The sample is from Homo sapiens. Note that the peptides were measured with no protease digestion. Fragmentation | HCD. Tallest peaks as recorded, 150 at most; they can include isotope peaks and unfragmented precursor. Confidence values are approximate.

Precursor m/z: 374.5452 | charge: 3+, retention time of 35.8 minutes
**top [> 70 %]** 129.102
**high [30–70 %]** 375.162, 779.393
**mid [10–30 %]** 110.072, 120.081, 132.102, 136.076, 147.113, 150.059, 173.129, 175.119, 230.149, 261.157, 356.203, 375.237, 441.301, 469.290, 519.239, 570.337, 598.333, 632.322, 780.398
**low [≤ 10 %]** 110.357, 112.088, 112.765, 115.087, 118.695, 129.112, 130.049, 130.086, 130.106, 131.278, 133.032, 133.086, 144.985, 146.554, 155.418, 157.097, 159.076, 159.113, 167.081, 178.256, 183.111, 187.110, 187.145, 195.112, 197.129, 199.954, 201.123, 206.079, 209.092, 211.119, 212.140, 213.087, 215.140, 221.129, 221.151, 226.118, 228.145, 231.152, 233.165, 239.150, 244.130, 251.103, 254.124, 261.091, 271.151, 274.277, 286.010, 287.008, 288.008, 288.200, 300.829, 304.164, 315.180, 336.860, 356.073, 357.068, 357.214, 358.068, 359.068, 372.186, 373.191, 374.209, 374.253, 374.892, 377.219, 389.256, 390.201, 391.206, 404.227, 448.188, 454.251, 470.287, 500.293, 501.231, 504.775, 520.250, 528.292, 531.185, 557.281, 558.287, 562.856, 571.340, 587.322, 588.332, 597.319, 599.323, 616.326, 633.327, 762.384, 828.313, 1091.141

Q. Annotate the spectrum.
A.
m/z 147.11: y1 +K
m/z 261.16: y2 +N
m/z 390.20: y3 +E
m/z 519.24: y4 +E
m/z 632.32: y5 +I
m/z 779.39: y6 +F
m/z 454.25: y7^2 +K
m/z 504.78: y8^2 +T
m/z 215.14: b2 +IT
m/z 129.10: y1-H2O
m/z 130.09: y1-NH3
m/z 244.13: y2-NH3
m/z 372.19: y3-H2O
m/z 501.23: y4-H2O
m/z 762.38: y6-NH3
m/z 197.13: b2-H2O
m/z 187.15: a2
m/z 377.22: internal-TKF
m/z 389.26: internal-KFI
m/z 120.08: immonium F
m/z 373.19: y3-H2O M+1
m/z 633.33: y5 M+1
m/z 780.40: y6 M+1

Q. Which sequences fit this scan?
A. ITKFIEENK - 99%

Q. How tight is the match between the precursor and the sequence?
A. Theoretical m/z 374.5449; mass error +0.8 ppm.

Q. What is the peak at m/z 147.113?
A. Identity of m/z 147.113: y1 - the last residue (K), charge 1+.